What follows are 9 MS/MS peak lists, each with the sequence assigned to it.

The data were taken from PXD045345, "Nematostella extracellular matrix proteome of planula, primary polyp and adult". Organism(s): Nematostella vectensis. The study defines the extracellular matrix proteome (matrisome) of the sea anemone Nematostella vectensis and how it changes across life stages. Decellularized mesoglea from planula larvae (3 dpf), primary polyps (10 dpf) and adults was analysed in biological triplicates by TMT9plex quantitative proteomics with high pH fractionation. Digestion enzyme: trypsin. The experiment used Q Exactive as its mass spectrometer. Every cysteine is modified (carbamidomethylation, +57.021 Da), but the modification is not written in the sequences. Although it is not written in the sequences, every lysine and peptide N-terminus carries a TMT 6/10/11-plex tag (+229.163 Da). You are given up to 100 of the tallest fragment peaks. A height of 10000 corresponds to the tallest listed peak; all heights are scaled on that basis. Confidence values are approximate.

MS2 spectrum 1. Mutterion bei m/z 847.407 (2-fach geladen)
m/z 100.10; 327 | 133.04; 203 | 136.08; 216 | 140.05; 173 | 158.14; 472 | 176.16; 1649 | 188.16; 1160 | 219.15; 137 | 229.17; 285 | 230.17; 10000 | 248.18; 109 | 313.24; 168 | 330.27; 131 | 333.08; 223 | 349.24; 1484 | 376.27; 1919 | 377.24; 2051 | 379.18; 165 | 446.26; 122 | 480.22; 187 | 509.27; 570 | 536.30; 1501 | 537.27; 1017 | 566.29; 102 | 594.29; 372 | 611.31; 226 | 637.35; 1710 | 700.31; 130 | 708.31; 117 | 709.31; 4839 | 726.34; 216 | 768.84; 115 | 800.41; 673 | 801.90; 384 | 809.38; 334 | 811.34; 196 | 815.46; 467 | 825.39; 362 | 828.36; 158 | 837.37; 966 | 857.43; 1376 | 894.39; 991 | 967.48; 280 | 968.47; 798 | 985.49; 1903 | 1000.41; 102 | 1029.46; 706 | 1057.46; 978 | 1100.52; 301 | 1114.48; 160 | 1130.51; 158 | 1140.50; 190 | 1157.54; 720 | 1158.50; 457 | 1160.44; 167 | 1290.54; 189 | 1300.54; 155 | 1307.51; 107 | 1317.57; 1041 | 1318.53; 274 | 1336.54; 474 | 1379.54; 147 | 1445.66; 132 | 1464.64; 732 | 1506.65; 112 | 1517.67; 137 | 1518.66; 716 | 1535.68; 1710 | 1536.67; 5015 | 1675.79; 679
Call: FCGDQGYTCK
Confidence in the match: 0.99
Chemical formula: C67[13C]8H114N16[15N]2O22S2 | Calculated mass: 1692.8006 Da | Explained intensity: 68% | From protein: Uncharacterized protein (NEMVEDRAFT_v1g215658, A7SQ26) | Residues: 50-59 | Neutral mass: 1692.799 Da | Order taken from the database: none
Fragment matches:
133.04,C(cam) immonium
136.08,Y immonium
230.17,cleaved tag
333.08,internal-CGD
349.24,a_1
376.27,y_1
377.24,b_1
509.27,a_2
536.30,y_2
537.27,b_2
566.29,a_3
594.29,b_3
637.35,y_3
709.31,b_4
800.41,y_4
809.38,a_5
837.37,b_5
857.43,y_5
894.39,b_6
967.48,y_6-H2O
968.47,y_6-NH3
985.49,y_6
1029.46,a_7
1057.46,b_7
1100.52,y_7
1130.51,a_8
1140.50,b_8-H2O
1157.54,y_8
1158.50,b_8
1290.54,a_9
1317.57,y_9
1318.53,b_9

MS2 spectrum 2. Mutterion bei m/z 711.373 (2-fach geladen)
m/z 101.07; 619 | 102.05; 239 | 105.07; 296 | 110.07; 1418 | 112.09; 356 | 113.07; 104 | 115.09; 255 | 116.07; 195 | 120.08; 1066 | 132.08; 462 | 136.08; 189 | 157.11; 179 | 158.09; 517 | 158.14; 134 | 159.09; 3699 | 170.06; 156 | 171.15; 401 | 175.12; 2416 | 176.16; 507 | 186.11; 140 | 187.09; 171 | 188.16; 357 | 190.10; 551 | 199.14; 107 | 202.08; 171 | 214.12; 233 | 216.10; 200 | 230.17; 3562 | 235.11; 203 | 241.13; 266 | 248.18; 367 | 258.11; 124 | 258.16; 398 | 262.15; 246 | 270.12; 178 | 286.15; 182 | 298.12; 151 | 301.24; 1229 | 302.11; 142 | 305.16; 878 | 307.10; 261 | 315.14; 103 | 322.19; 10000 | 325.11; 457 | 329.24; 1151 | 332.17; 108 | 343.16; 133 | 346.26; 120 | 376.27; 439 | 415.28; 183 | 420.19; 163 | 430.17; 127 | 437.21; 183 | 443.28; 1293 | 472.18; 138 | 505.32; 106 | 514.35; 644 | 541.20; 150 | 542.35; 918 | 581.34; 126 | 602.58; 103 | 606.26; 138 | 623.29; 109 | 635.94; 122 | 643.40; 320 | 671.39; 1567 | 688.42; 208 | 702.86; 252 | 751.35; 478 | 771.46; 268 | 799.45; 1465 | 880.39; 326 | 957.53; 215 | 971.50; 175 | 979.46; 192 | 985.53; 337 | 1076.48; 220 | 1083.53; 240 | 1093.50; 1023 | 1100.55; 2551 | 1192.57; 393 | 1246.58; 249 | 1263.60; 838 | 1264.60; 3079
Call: VNVEQWDFR
Confidence in the match: 0.99
Chemical formula: C62[13C]4H97N16[15N]O18 | Calculated mass: 1420.7302 Da | Explained intensity: 73% | From protein: Uncharacterized protein (NEMVEDRAFT_v1g248321, A7T095) | Residues: 47-55 | Neutral mass: 1420.731 Da | Order taken from the database: none
Fragment matches:
101.07,Q immonium
102.05,E immonium
112.09,R-NH3 immonium
120.08,F immonium
157.11,y_1-H2O
158.09,y_1-NH3
159.09,W immonium
175.12,y_1
214.12,internal-NV
230.17,cleaved tag
258.11,internal-EQ
301.24,a_1
302.11,internal-WD
305.16,y_2-NH3
315.14,internal-QW
322.19,y_2
329.24,b_1
343.16,internal-NVE
415.28,a_2
420.19,y_3-NH3
430.17,internal-QWD
437.21,y_3
443.28,b_2
514.35,a_3
542.35,b_3
606.26,y_4-NH3
623.29,y_4
643.40,a_4
671.39,b_4
702.86,parent-NH3++
751.35,y_5
771.46,a_5
799.45,b_5
880.39,y_6
957.53,a_6
979.46,y_7
985.53,b_6
1076.48,y_8-NH3
1083.53,b_7-NH3
1093.50,y_8
1100.55,b_7

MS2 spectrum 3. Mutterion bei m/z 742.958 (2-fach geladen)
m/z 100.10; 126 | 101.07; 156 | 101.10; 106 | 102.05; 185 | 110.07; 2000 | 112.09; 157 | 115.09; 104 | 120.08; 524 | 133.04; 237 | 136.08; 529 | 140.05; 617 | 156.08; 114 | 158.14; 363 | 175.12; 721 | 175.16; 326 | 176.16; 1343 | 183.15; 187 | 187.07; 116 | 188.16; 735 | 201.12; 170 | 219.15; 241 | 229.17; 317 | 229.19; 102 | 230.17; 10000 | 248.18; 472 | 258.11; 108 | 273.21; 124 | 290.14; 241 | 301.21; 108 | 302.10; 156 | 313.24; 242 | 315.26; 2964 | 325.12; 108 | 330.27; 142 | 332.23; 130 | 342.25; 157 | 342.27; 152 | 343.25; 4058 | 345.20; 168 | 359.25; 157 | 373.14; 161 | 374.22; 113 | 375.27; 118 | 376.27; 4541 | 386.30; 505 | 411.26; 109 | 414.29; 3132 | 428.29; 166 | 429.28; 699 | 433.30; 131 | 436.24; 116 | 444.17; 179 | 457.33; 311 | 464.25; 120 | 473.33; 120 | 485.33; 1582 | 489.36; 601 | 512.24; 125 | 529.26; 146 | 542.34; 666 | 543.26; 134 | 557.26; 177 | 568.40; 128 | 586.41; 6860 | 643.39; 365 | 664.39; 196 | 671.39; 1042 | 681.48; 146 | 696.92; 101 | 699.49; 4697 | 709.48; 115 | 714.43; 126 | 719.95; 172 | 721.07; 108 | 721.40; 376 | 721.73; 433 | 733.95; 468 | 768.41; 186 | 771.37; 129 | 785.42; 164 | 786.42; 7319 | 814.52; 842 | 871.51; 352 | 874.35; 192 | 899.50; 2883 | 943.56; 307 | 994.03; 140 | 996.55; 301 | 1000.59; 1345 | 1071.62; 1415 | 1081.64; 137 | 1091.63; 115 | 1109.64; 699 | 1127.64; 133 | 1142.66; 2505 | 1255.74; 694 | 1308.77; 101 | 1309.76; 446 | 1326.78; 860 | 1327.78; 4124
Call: IAAGEDLPLK
Confidence in the match: 0.99
Chemical formula: C62[13C]8H119N13[15N]2O19 | Calculated mass: 1483.9016 Da | Explained intensity: 73% | Neutral mass: 1483.901 Da | Order taken from the database: none
Fragment matches:
102.05,E immonium
187.07,internal-GE
230.17,cleaved tag
258.11,internal-AGE
302.10,internal-GED
315.26,a_1
343.25,b_1
359.25,y_1-NH3
373.14,internal-AGED
376.27,y_1
386.30,a_2
414.29,b_2
457.33,a_3
485.33,b_3
489.36,y_2
542.34,b_4
568.40,y_3-H2O
586.41,y_3
643.39,a_5
671.39,b_5
681.48,y_4-H2O
699.49,y_4
733.95,parent-H2O++
768.41,b_6-H2O
786.42,b_6
814.52,y_5
871.51,a_7
899.50,b_7
943.56,y_6
996.55,b_8
1000.59,y_7
1071.62,y_8
1081.64,a_9
1091.63,b_9-H2O
1109.64,b_9
1142.66,y_9

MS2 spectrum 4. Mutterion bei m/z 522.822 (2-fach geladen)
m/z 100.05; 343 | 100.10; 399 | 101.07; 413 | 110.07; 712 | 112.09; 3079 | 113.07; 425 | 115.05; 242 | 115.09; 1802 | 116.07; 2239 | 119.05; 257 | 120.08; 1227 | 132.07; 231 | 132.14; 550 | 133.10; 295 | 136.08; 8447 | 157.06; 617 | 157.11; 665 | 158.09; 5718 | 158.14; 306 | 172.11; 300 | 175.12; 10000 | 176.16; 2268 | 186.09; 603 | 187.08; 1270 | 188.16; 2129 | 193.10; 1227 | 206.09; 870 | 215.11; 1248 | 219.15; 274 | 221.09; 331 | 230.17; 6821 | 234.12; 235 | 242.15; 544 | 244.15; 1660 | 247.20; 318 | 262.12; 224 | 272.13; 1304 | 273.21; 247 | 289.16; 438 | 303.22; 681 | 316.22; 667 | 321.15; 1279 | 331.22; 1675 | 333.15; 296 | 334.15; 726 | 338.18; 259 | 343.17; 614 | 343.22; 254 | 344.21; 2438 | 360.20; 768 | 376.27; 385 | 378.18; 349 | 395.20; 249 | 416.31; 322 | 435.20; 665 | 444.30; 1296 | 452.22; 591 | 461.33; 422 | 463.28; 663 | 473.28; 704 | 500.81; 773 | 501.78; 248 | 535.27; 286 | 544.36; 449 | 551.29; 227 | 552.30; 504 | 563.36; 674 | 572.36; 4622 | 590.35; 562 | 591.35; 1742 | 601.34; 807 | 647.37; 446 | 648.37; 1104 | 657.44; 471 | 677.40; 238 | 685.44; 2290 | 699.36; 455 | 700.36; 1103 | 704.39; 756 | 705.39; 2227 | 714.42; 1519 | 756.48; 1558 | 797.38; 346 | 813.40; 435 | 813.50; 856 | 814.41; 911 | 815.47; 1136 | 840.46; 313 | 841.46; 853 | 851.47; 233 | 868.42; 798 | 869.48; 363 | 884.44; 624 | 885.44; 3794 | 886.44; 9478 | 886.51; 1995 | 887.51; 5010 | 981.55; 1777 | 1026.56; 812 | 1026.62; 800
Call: TLQLAGGR
Confidence in the match: 0.99
Chemical formula: C42[13C]4H82N13[15N]O13 | Calculated mass: 1043.6290 Da | Explained intensity: 38% | From protein: 10-formyltetrahydrofolate dehydrogenase (NEMVEDRAFT_v1g200699, A7RQR3) | Residues: 295-302 | Neutral mass: 1043.629 Da | Order taken from the database: none
Fragment matches:
101.07,Q immonium
112.09,R-NH3 immonium
157.11,y_1-H2O
158.09,y_1-NH3
175.12,y_1
186.09,internal-AGG
215.11,y_2-NH3
230.17,cleaved tag
242.15,internal-LAG
272.13,y_3-NH3
289.16,y_3
303.22,a_1
331.22,b_1
343.17,y_4-NH3
360.20,y_4
416.31,a_2
444.30,b_2
473.28,y_5
544.36,a_3
572.36,b_3
601.34,y_6
657.44,a_4
685.44,b_4
714.42,y_7
756.48,b_5
813.50,b_6

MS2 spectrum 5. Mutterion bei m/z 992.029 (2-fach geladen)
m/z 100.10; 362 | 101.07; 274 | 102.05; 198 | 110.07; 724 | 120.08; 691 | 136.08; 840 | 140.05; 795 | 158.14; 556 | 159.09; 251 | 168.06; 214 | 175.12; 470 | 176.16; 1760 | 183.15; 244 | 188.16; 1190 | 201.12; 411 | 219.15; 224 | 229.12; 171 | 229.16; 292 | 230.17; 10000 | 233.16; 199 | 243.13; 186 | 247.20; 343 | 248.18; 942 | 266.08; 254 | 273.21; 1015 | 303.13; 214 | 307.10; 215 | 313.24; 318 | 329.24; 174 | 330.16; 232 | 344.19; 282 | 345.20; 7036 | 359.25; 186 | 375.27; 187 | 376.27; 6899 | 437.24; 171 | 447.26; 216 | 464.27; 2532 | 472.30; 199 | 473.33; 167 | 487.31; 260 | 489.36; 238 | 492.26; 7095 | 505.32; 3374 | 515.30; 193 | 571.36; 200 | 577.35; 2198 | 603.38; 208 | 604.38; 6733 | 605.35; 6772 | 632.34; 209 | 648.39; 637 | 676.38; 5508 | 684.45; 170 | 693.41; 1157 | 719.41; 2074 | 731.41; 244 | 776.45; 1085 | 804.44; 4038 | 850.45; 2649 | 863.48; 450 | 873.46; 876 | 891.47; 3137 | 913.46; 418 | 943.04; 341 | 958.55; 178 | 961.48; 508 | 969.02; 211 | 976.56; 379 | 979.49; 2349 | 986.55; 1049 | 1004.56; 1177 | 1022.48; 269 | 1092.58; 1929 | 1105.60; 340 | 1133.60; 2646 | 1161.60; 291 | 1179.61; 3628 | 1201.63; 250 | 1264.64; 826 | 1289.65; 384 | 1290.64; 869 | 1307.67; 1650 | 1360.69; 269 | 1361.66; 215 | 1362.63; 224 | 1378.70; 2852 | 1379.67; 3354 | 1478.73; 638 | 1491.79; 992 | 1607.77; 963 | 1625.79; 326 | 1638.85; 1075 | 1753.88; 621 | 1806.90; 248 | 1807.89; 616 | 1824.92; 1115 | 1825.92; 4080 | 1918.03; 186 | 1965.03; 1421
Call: DFLAQSLEMDVEK
Confidence in the match: 0.99
Chemical formula: C82[13C]8H145N17[15N]2O28S | Calculated mass: 1982.0436 Da | Explained intensity: 80% | From protein: non-specific serine/threonine protein kinase (NEMVEDRAFT_v1g216329, A7SRJ0) | Residues: 452-464 | Neutral mass: 1982.043 Da | Order taken from the database: none
Fragment matches:
101.07,Q immonium
102.05,E immonium
120.08,F immonium
201.12,internal-SL
229.12,internal-VE
230.17,cleaved tag
243.13,internal-LE
345.20,b_1
359.25,y_1-NH3
376.27,y_1
464.27,a_2
487.31,y_2-H2O
492.26,b_2
505.32,y_2
577.35,a_3
604.38,y_3
605.35,b_3
648.39,a_4
676.38,b_4
719.41,y_4
776.45,a_5
804.44,b_5
850.45,y_5
863.48,a_6
873.46,b_6-H2O
891.47,b_6
961.48,y_6-H2O
976.56,a_7
979.49,y_6
986.55,b_7-H2O
1004.56,b_7
1092.58,y_7
1105.60,a_8
1133.60,b_8
1161.60,y_8-H2O
1179.61,y_8
1264.64,b_9
1289.65,y_9-H2O
1290.64,y_9-NH3
1307.67,y_9
1360.69,y_10-H2O
1361.66,b_10-H2O
1362.63,b_10-NH3
1378.70,y_10
1379.67,b_10
1478.73,b_11
1491.79,y_11
1607.77,b_12
1638.85,y_12

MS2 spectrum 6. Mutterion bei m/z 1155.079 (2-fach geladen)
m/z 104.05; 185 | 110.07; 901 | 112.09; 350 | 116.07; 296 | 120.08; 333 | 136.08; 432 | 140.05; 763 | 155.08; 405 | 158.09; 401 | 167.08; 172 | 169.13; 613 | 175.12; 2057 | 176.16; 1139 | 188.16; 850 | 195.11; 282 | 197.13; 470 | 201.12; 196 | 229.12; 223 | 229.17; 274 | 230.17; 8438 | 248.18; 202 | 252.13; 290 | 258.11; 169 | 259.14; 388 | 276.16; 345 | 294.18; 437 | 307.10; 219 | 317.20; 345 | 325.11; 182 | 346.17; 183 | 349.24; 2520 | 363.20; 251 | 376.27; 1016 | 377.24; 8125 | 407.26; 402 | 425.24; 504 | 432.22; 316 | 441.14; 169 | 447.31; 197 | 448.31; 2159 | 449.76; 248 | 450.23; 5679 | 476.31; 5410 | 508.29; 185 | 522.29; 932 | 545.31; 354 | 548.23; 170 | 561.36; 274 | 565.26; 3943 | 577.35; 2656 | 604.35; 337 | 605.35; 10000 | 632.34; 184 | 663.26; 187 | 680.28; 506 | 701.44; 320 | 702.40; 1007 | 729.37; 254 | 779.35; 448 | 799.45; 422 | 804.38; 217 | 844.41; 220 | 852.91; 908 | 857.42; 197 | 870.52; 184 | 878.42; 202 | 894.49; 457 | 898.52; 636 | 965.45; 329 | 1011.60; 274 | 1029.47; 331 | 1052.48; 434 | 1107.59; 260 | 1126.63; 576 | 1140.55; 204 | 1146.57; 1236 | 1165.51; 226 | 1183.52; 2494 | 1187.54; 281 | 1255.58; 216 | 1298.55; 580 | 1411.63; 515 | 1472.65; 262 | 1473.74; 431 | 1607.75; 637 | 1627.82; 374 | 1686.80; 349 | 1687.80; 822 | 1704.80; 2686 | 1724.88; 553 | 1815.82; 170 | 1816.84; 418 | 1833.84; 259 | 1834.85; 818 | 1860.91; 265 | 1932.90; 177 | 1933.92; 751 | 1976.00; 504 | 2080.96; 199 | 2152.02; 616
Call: FVEPPVLDMSSVVDDSSTR
Confidence in the match: 0.99
Chemical formula: C97[13C]4H162N23[15N]O35S | Calculated mass: 2308.1460 Da | Explained intensity: 80% | From protein: Dynein axonemal heavy chain 2 (NEMVEDRAFT_v1g173194, A7SQG6) | Residues: 3636-3654 | Neutral mass: 2308.143 Da | Order taken from the database: none
Fragment matches:
104.05,M immonium
112.09,R-NH3 immonium
120.08,F immonium
158.09,y_1-NH3
169.13,internal-PV-CO
175.12,y_1
195.11,internal-PP
197.13,internal-PV
201.12,internal-VE-CO
229.12,internal-VE
230.17,cleaved tag
259.14,y_2-NH3
276.16,y_2
294.18,internal-PPV
346.17,y_3-NH3
349.24,a_1
363.20,y_3
377.24,b_1
407.26,internal-PPVL
425.24,internal-PVLD
432.22,y_4-H2O
448.31,a_2
450.23,y_4
476.31,b_2
522.29,internal-PPVLD
548.23,y_5-NH3
565.26,y_5
577.35,a_3
605.35,b_3
663.26,y_6-NH3
680.28,y_6
702.40,b_4
779.35,y_7
799.45,b_5
804.38,y_15++
852.91,y_16++
870.52,a_6
878.42,y_8
898.52,b_6
965.45,y_9
1011.60,b_7
1052.48,y_10
1126.63,b_8
1146.57,parent-NH3++
1165.51,y_11-H2O
1183.52,y_11
1298.55,y_12
1411.63,y_13
1607.75,y_15
1686.80,y_16-H2O
1704.80,y_16
1815.82,y_17-H2O
1833.84,y_17
1932.90,y_18

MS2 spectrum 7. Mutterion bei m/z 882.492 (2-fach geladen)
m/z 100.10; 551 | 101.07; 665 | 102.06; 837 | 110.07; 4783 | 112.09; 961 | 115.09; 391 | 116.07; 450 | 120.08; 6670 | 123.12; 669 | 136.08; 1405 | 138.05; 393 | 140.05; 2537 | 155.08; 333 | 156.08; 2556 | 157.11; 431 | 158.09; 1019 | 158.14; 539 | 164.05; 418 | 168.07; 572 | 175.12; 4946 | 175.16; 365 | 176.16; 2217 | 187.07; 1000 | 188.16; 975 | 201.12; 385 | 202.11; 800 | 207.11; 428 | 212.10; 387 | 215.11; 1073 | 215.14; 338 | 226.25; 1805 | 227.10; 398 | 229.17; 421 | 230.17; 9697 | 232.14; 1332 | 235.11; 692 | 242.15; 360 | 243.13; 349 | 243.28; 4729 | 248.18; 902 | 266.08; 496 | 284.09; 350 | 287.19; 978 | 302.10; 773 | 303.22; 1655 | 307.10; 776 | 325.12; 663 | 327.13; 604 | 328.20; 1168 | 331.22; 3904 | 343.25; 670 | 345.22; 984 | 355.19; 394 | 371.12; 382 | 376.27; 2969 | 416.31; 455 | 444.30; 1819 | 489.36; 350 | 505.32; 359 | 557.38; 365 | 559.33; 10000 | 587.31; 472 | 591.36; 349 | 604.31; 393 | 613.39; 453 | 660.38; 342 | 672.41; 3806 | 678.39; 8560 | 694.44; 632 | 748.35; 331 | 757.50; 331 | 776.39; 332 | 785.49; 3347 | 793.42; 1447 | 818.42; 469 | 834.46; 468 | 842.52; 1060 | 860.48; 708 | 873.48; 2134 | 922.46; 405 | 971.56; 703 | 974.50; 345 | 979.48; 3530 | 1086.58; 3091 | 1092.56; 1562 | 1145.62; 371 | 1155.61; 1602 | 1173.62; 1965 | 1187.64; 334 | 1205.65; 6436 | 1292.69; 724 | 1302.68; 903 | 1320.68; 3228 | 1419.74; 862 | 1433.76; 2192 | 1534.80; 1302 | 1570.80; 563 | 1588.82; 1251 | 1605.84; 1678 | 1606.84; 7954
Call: TLDLLGEDSFVLGR
Confidence in the match: 0.99
Chemical formula: C76[13C]4H131N18[15N]O25 | Calculated mass: 1762.9668 Da | Explained intensity: 64% | From protein: Telomere length regulation protein TEL2 homolog (NEMVEDRAFT_v1g109335, A7S910) | Residues: 654-667 | Neutral mass: 1762.969 Da | Order taken from the database: none
Fragment matches:
102.06,E immonium
112.09,R-NH3 immonium
120.08,F immonium
157.11,y_1-H2O
158.09,y_1-NH3
175.12,y_1
187.07,internal-GE
207.11,internal-SF-CO
215.11,y_2-NH3
230.17,cleaved tag
232.14,y_2
235.11,internal-SF
284.09,internal-GED-H2O
302.10,internal-GED
303.22,a_1
328.20,y_3-NH3
331.22,b_1
345.22,y_3
416.31,a_2
444.30,b_2
559.33,b_3
591.36,y_5
660.38,y_6-H2O
672.41,b_4
678.39,y_6
757.50,a_5
776.39,y_7-NH3
785.49,b_5
793.42,y_7
842.52,b_6
873.48,parent-H2O++
922.46,y_8
971.56,b_7
979.48,y_9
1086.58,b_8
1092.56,y_10
1145.62,a_9
1155.61,b_9-H2O
1173.62,b_9
1187.64,y_11-H2O
1205.65,y_11
1292.69,a_10
1302.68,b_10-H2O
1320.68,b_10
1419.74,b_11
1433.76,y_13

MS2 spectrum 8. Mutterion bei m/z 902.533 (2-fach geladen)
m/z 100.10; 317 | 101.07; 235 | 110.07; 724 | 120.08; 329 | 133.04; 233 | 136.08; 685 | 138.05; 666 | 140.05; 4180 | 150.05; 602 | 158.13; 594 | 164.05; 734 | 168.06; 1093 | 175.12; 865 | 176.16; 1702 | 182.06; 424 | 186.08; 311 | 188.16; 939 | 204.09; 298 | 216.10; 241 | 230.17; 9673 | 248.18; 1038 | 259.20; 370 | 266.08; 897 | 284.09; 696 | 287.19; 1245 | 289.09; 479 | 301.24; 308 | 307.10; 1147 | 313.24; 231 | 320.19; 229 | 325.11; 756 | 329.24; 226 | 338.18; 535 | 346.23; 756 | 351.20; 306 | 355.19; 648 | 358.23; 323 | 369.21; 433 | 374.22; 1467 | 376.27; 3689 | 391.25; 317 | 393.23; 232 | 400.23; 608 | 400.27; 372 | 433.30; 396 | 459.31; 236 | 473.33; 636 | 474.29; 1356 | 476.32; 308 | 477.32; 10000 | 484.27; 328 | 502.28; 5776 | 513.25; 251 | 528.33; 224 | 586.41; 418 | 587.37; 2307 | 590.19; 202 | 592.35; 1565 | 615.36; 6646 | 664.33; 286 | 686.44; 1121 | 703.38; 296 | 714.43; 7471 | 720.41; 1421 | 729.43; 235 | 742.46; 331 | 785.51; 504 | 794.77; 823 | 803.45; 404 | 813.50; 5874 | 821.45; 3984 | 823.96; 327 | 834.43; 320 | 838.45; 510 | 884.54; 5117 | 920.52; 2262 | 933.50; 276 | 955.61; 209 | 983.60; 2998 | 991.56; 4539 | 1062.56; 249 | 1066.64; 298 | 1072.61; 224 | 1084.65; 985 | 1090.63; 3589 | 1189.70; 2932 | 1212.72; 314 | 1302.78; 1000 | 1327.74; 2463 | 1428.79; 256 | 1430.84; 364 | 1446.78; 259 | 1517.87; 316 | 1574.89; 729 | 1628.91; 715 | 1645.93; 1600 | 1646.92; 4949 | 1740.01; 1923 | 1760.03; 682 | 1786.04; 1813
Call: GSQIVVAVTQDTK
Confidence in the match: 0.99
Chemical formula: C73[13C]8H140N18[15N]2O25 | Calculated mass: 1803.0508 Da | Explained intensity: 69% | From protein: Elongator complex protein 1 (NEMVEDRAFT_v1g189570, A7SGD5) | Residues: 680-692 | Neutral mass: 1803.051 Da | Order taken from the database: none
Fragment matches:
101.07,Q immonium
216.10,internal-SQ
230.17,cleaved tag
259.20,a_1
287.19,b_1
346.23,a_2
374.22,b_2
376.27,y_1
459.31,y_2-H2O
474.29,a_3
477.32,y_2
484.27,b_3-H2O
502.28,b_3
587.37,a_4
592.35,y_3
615.36,b_4
686.44,a_5
703.38,y_4-NH3
714.43,b_5
720.41,y_4
785.51,a_6
803.45,y_5-H2O
813.50,b_6
821.45,y_5
884.54,b_7
920.52,y_6
955.61,a_8
983.60,b_8
991.56,y_7
1066.64,b_9-H2O
1072.61,y_8-H2O
1084.65,b_9
1090.63,y_8
1189.70,y_9
1212.72,b_10
1302.78,y_10
1327.74,b_11
1428.79,b_12
1430.84,y_11
1517.87,y_12

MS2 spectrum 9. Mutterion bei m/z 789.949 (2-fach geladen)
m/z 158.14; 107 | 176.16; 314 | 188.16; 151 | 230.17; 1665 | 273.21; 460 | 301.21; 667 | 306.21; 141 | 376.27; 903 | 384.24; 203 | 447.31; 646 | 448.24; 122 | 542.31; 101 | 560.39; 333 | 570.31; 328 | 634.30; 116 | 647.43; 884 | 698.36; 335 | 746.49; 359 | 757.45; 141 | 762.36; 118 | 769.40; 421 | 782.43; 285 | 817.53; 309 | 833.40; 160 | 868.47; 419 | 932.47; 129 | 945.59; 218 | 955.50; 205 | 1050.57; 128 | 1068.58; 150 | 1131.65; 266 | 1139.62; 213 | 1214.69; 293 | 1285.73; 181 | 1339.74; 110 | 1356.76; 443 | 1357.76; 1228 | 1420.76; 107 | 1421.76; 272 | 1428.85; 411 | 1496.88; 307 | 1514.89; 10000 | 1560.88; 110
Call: AM(+15.99)GEQAVSLAK
Confidence in the match: 0.99
Chemical formula: C62[13C]8H121N15[15N]2O21S | Calculated mass: 1577.8853 Da | Explained intensity: 41% | From protein: Propionyl-CoA carboxylase alpha chain, mitochondrial (NEMVEDRAFT_v1g171935, A7SLP5) | Residues: 290-300 | Neutral mass: 1577.883 Da | Order taken from the database: G3-E4
Fragment matches:
230.17,cleaved tag
273.21,a_1
301.21,b_1
376.27,y_1
384.24,b_2-CH4SO
447.31,y_2
448.24,b_2
560.39,y_3
570.31,b_4-CH4SO
634.30,b_4
647.43,y_4
698.36,b_5-CH4SO
746.49,y_5
762.36,b_5
769.40,b_6-CH4SO
817.53,y_6
833.40,b_6
868.47,b_7-CH4SO
932.47,b_7
945.59,y_7
955.50,b_8-CH4SO
1068.58,b_9-CH4SO
1131.65,y_9
1139.62,b_10-CH4SO
1214.69,y_10-CH4SO